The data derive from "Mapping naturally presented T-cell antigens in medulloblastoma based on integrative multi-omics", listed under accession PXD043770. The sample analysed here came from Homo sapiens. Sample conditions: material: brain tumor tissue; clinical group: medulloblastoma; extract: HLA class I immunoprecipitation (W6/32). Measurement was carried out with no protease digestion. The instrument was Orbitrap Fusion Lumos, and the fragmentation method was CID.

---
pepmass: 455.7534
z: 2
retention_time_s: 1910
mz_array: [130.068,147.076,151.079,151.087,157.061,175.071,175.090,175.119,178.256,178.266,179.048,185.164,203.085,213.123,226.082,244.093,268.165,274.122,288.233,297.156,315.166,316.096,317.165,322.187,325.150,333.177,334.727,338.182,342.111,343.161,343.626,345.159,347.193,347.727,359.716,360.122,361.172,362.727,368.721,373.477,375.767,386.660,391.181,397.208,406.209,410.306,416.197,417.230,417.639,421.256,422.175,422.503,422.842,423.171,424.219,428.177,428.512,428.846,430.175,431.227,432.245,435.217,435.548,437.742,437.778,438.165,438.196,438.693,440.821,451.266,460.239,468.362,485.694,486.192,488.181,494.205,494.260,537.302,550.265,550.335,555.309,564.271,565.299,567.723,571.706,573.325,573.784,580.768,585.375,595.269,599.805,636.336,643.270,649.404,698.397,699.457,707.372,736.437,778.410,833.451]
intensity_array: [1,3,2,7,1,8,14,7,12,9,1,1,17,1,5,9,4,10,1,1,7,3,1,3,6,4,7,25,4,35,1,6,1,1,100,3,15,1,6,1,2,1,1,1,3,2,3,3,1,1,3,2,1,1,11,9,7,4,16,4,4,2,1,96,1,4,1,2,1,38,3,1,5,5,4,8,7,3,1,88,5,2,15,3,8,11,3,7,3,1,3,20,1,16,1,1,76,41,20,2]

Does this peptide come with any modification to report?
Negative.

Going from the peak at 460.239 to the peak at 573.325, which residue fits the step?
gap=113.086; residue=leucine or isoleucine (L/I); residue mass=113.084

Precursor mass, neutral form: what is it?
909.492 Da; that is (m/z − 1.00728) times 2.

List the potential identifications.
#1 SSSVVLRY, high, 95%

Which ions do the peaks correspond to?
359.716 y6-H2O++; 550.335 y4+; 736.437 y6+; 451.266 y3+; 343.161 b4-H2O+; 338.182 y2+; 649.404 y5+; 361.172 b4+; 573.325 b6+; 244.093 b3-H2O+; 175.071 b2+; 368.721 y6++; 555.309 b6-H2O+; 333.177 a4+; 432.245 a5+; 460.239 b5+; 147.076 a2+; 157.061 b2-H2O+
Likely also present: MAAAAFAEK, charge 2, m/z 455.23; its peaks: 203.085 b2+; 274.122 b3+; 345.159 b4+; 347.193 y3+; 416.197 b5+; 494.260 y4+; 565.299 y5+; 636.336 y6+; 707.372 y7+; 778.410 y8+